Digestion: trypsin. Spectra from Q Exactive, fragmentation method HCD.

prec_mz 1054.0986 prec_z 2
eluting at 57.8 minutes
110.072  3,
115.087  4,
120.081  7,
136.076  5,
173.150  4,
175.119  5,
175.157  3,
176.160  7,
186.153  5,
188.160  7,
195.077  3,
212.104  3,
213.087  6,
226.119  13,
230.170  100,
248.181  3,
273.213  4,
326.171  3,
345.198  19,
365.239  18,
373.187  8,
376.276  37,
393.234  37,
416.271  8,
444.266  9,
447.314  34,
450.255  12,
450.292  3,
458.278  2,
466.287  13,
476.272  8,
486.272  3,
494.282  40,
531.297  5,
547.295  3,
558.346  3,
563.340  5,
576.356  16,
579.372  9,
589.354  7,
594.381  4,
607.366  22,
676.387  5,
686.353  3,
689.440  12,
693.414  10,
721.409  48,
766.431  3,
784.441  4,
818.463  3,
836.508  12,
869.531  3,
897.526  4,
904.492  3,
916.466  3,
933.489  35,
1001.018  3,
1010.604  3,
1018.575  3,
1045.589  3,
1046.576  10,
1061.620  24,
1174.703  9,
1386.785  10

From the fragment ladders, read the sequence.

The precursor sits at m/z 1054.0986 with charge 2+, so the neutral mass is 2106.183 Da.

From a start of water plus a proton (19.018), the y ions read from the C-terminal end:
y1 376.276: +357.258 = K(+229.16)
y2 447.314: +71.038 = A
y3 576.356: +129.042 = possibly E
y4 689.440: +113.084 = L/I
y5 836.508: +147.068 = F
y7 1061.620: +225.112 = possibly P + Q (order not shown)
y8 1174.703: +113.083 = L/I
y10 1386.785: +212.082 = possibly D + P (order not shown)
What remains between the final y ion and the whole peptide (MH+)? 720.40 = an unread stretch

Series: b; read from: N-terminus; start: a proton (1.007):
b1 393.234: +392.227 = Y with the terminal +229.16
b2 494.282: +101.048 = T
b3 607.366: +113.084 = L/I
b4 721.409: +114.043 = N
b5 818.463: +97.054 = P
b6 933.489: +115.026 = D
b7 1046.576: +113.087 = L/I

That gives (tmt)-YTLNPDL[225.112 Da]FL[129.042 Da]AK(tmt); these steps do not settle the rest. L stands for leucine or isoleucine, which have the same mass.

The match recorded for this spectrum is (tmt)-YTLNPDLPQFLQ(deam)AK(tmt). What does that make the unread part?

The gap of 225.112 is PQ, calculated 225.111.
The gap of 129.042 is Q(deam), calculated 129.043.
Calculated mass 2106.177 Da; observed 2106.183 Da.

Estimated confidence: 0.99
Fragment annotation: 120.081 imm(F), 136.076 imm(Y), 212.104 NP internal, 213.087 PD internal, 226.119 PQ internal, 230.170 tag ion, 326.171 PDL internal, 365.239 a_1, 373.187 PQF internal, 376.276 y_1, 393.234 b_1, 447.314 y_2, 466.287 a_2, 476.272 b_2-H2O, 486.272 LPQF internal, 494.282 b_2, 558.346 y_3-H2O, 576.356 y_3, 579.372 a_3, 589.354 b_3-H2O, 607.366 b_3, 686.353 PQFLQ(deam)A internal, 689.440 y_4, 693.414 a_4, 721.409 b_4, 818.463 b_5, 836.508 y_5, 916.466 b_6-NH3, 933.489 b_6, 1018.575 a_7, 1045.589 precursor-NH3++, 1046.576 b_7, 1061.620 y_7, 1174.703 y_8, 1386.785 y_10